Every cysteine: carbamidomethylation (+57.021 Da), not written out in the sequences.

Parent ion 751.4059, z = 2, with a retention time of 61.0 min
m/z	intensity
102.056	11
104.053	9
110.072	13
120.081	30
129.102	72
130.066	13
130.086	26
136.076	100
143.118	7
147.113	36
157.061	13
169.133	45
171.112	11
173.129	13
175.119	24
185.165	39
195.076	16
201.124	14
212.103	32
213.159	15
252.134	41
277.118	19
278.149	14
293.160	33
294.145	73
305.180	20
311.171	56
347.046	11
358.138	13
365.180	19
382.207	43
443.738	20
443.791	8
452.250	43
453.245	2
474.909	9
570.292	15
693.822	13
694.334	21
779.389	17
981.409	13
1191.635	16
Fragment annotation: y1 = 147.11, y3 = 305.18, y4 = 452.25, y11 = 1191.64, b2 = 212.10, b3 = 311.17, b4 = 382.21, y1-H2O = 129.10, y1-NH3 = 130.09, b2-NH3 = 195.08, b3-H2O = 293.16, b3-NH3 = 294.15, b4-NH3 = 365.18, int(VA-CO) = 143.12, int(VA) = 171.11, int(VI-CO) = 185.17, int(VI) = 213.16, int(ENN) = 358.14, immonium E = 102.06, immonium F = 120.08
Peptide candidates:
1) NPVAVIENNVFGTK | 90%
Molecular formula: C67H108N18O21
Calculated monoisotopic mass: 1500.7936 Da
Precursor error: +2.4 ppm
Intensity explained: 58%
Bonds covered: 6 of 13
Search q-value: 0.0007
Observed mass: 1500.797 Da

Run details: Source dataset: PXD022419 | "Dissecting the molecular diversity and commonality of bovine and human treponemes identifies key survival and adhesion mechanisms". Recorded for this sample: material: cell pellet. Protease: trypsin. The instrument in this experiment was Q Exactive.